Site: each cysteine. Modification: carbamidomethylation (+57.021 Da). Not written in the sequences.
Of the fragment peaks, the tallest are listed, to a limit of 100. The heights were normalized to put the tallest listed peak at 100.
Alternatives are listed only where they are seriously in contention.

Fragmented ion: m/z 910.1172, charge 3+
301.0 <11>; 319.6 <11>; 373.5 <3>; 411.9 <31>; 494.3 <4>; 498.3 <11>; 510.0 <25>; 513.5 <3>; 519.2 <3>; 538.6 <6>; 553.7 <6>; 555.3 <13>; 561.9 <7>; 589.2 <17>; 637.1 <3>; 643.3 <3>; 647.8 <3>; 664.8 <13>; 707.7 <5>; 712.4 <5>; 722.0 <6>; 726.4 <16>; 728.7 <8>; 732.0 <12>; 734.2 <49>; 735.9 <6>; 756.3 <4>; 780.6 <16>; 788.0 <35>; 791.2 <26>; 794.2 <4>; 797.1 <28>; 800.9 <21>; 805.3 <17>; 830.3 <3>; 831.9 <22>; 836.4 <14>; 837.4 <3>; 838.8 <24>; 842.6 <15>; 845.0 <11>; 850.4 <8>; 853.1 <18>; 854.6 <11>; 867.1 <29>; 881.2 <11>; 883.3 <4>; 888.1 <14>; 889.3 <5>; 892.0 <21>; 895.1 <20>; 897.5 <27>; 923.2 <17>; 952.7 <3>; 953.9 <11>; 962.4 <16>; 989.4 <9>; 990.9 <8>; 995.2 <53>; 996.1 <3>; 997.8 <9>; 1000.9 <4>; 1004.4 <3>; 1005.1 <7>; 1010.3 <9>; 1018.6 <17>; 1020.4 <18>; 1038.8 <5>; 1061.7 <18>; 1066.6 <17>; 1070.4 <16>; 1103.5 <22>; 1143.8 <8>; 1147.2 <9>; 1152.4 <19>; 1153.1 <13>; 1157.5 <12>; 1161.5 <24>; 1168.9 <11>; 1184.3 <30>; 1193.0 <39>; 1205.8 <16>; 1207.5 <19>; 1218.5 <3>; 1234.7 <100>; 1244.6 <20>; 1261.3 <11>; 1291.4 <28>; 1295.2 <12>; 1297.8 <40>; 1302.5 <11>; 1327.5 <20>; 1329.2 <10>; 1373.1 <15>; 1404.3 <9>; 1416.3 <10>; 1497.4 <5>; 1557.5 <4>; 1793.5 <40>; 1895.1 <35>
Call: SNVNNYLTNQLTNWANM(ox)NNVFLK
Estimated probability: 99%
Modified residues: oxidation on M17
Calculated monoisotopic mass: 2727.3075 Da
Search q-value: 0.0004
Taxon: Trichococcus patagoniensis
Observed mass: 2727.330 Da
Stretches of unproven order: S1-V3, N5-L7, T8-N9, L11-W14, N18-V20, F21-K23
Fragment annotation: 1234.7 y10-H2O, 995.2 y8, 734.2 y12++ or y6, 791.2 y13++, 1161.5 b20++, 831.9 b14++, 1020.4 b9, 805.3 b7, 1066.6 y9, 962.4 y16++, 1205.8 y20-H2O++, 1157.5 y19++, 498.3 y8++, 301.0 b3, 881.2 y7, 997.8 b17++, 996.1 y8 isotope

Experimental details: Sample origin: Trichococcus patagoniensis. Sample conditions: strain: DSM 18806T; material: cells; treatment: growth at 0 °C; extract: French press lysate, in-gel tryptic digest; fraction: gel slice b. Enzyme used for proteolysis: trypsin. Mass spectrometer: LTQ Orbitrap. Fragmentation method: CID. Low-resolution MS/MS; allow 0.5 m/z on fragment masses.